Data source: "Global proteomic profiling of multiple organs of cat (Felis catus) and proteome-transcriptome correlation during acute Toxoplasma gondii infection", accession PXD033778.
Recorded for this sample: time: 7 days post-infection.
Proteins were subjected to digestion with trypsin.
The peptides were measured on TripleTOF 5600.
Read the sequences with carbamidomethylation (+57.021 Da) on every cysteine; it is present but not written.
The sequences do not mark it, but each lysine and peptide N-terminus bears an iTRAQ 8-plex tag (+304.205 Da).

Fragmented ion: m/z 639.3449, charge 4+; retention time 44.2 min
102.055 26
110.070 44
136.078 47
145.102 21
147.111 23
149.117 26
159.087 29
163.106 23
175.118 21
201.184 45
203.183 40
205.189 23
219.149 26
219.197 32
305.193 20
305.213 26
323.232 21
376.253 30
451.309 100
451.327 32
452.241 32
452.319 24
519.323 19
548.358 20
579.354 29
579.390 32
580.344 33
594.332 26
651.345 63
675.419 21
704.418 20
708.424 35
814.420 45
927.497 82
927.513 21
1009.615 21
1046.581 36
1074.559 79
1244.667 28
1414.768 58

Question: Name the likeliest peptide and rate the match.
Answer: M(ox)PHQLFIGGLFVDAEGAK (0.90)

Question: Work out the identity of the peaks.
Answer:
451.327 → y1
708.424 → y4
452.241 → b1
814.420 → b4
927.497 → b5
1074.559 → b6
594.332 → b7++
1244.667 → b8
651.345 → b9++
1414.768 → b10
102.055 → E immonium
110.070 → H immonium
305.213 → whole tag

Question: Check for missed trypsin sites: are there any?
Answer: No site was missed.

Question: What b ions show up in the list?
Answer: b1, b4, b5, b6, b7, b8, b9 and b10.

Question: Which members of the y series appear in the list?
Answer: y1 and y4.

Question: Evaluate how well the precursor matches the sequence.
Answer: By calculation the m/z is 639.3541, which means an error of -14.5 ppm.